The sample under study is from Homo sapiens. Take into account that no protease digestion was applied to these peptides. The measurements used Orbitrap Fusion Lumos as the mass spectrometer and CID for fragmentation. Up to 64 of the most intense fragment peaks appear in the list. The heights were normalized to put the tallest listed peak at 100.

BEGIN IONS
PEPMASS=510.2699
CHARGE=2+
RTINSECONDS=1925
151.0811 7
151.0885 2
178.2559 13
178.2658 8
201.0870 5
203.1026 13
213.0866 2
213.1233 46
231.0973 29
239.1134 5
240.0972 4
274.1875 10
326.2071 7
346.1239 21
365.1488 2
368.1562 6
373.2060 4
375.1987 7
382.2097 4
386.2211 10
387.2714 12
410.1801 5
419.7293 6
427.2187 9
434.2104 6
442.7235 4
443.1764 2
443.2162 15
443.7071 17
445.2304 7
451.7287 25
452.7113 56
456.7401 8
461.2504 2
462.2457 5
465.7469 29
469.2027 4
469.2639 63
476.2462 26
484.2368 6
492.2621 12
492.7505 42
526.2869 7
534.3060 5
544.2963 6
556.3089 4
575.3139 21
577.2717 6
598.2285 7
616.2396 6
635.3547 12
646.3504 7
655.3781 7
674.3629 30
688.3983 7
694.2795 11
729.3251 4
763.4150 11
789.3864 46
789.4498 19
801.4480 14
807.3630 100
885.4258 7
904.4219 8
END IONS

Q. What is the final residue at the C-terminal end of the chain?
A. A, alanine.

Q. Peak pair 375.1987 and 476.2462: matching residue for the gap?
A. Measured gap 101.0475 versus residue mass 101.0477: a match to threonine (T).

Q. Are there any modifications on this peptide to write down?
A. No, there is none to report.

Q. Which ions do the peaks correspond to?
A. y3 +REA = 375.1987 | y4 +T = 476.2462 | y5 +V = 575.3139 | y6 +L = 688.3983 | y7 +T = 789.4498 | b2 +TE = 231.0973 | b4 +TL = 445.2304 | b5 +V = 544.2963 | b7 +TR = 801.4480 | b8 2+ +E = 465.7469 | y2-H2O = 201.0870 | y7-H2O 2+ = 386.2211 | b2-H2O = 213.0866 | b4-H2O = 427.2187 | b5-H2O = 526.2869 | b8-H2O 2+ = 456.7401 | a2 = 203.1026

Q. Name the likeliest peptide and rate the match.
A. TETLVTREA
Probability: 0.99
Likely co-fragmented peptide: TEDPNHLPP, 2+, precursor 510.24. Ions: y2 = 213.1233 | y3 = 326.2071 | b3 = 346.1239 | b4 = 443.1764 | y6 = 674.3629 | b6 = 694.2795 | y7 = 789.3864 | b7 = 807.3630 | b8 = 904.4219